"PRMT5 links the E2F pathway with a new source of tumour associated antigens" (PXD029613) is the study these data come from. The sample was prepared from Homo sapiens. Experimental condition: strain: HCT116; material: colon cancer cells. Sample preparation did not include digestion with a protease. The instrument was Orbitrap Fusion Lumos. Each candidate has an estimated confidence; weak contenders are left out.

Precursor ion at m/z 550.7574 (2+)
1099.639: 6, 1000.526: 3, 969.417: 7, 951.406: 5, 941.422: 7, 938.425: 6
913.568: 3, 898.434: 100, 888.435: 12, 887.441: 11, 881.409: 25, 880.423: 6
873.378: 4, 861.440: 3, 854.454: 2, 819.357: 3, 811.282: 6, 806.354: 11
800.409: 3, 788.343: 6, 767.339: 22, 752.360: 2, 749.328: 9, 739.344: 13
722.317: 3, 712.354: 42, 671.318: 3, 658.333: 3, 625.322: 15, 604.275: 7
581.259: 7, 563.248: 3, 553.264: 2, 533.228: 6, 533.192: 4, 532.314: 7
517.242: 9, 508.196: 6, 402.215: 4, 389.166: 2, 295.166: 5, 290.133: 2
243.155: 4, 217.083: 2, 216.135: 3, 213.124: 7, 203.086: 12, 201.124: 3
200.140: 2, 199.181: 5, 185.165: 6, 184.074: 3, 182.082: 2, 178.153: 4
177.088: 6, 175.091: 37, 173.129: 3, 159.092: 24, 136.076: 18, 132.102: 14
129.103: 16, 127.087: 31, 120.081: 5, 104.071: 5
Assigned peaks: 132.102 y1 +L; 295.166 y2 +Y; 625.322 y5 +KDS; 712.354 y6 +S; 898.434 y7 +W; 203.086 b2 +AM; 389.166 b3 +W; 806.354 b7; 969.417 b8 +Y; 880.423 y7-H2O; 881.409 y7-NH3; 788.343 b7-H2O; 951.406 b8-H2O; 175.091 a2; 941.422 a8; 216.135 internal SK; 402.215 internal WSK; 517.242 internal WSKD; 136.076 immonium Y; 159.092 immonium W
Hits: {"AMWSKDSYL": "secure"}
Chemical formula: C50H73N11O15S | Calculated mass: 1099.5008 Da | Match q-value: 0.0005 | Source protein: U5 small nuclear ribonucleoprotein 200 kDa helicase (SNRNP200, O75643) | Location: 1952-1960 | Taxon: Homo sapiens | Neutral mass: 1099.500 Da | Order not shown by the fragments: A1-M2, K5-S7